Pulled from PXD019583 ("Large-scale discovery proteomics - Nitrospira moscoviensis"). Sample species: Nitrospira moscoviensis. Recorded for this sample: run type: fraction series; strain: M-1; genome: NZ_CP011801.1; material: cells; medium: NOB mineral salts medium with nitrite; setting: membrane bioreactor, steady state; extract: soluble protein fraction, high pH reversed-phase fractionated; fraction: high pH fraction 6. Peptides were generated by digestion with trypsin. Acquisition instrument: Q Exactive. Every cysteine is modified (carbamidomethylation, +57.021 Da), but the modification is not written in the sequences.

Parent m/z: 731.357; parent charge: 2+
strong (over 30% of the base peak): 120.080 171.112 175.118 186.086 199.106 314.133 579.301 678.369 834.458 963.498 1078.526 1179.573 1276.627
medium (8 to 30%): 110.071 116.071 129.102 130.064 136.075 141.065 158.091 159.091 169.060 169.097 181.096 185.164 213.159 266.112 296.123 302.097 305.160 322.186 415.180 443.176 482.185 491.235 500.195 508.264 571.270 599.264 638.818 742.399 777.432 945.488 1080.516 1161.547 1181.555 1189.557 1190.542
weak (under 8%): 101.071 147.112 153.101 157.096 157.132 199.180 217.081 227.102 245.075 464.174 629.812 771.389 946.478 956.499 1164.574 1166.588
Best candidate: ANPTDEGVVAWFR [99%]
Modified residues: none
Theoretical neutral mass: 1460.7048 Da
Intensity explained: 80%
From protein: DUF5069 domain-containing protein (NITMOv2_2389, A0A0K2GD62)
Position in protein: 66-78
Taxon: Nitrospira moscoviensis
Observed mass: 1460.699 Da
Annotation: 834.458 y7, 1078.526 y9, 678.369 y5, 171.112 int(VA), 579.301 y4, 1179.573 y10, 963.498 y8, 314.133 int(PTD), 199.106 int(PT), 175.118 y1, 186.086 b2, 1276.627 y11, 120.080 immonium F, 508.264 y3, 169.060 b2-17, 296.123 int(PTD-18), 129.102 int(GV-28), 638.818 y11^2+, 443.176 int(PTDE), 322.186 y2, 777.432 y6, 945.488 y8-18, 599.264 int(PTDEGV), 500.195 int(PTDEG), 305.160 y2-17, 158.091 a2, 159.091 immonium W, 266.112 b3-17, 491.235 y3-17, 302.097 int(DEG), 181.096 int(PT-18), 482.185 b5-17, 946.478 y8-17, 217.081 int(TD), 245.075 int(DE), 629.812 y11-18^2+, 157.096 int(GV)